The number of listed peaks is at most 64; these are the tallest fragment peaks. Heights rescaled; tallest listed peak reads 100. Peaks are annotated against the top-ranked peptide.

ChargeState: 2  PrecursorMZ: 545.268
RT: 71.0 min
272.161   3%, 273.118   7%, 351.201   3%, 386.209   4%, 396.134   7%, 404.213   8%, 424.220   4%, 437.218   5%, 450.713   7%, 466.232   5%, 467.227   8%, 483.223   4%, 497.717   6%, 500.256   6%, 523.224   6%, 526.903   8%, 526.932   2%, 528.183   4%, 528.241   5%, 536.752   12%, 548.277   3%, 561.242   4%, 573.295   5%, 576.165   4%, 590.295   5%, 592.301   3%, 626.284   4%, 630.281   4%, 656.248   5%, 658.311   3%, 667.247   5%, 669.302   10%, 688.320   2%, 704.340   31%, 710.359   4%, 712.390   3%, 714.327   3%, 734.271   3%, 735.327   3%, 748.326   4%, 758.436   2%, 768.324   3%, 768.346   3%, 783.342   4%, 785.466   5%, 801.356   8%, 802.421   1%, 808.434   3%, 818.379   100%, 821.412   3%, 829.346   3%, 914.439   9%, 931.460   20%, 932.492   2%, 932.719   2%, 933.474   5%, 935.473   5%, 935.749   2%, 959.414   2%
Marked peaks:
* 404.213 = y3
* 590.295 = y4
* 704.340 = y5
* 818.379 = y6
* 931.460 = y7
* 466.232 = y7²⁺
* 272.161 = b3
* 386.209 = b4
* 801.356 = y6-NH3
* 914.439 = y7-NH3
* 483.223 = b5-NH3
* 669.302 = b6-NH3
* 536.752 = precursor-NH3²⁺
Proposed peptide: SAINNWEQK (0.99)
Chemical formula: C47H72N14O16 | Calculated monoisotopic mass: 1088.5251 Da | From protein: Large ribosomal subunit protein uL22 (rplV, A5FMZ5) | Location: 70-78 | Specificity: one end was not made by the enzyme | Stretches of unproven order: S1-A2, E7-K9

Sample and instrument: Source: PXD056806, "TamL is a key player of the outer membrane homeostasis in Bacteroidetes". The sample is from Flavobacterium johnsoniae. The sample: medium: CYE medium. Protease for the digest: trypsin. Analysis was carried out on timsTOF Pro.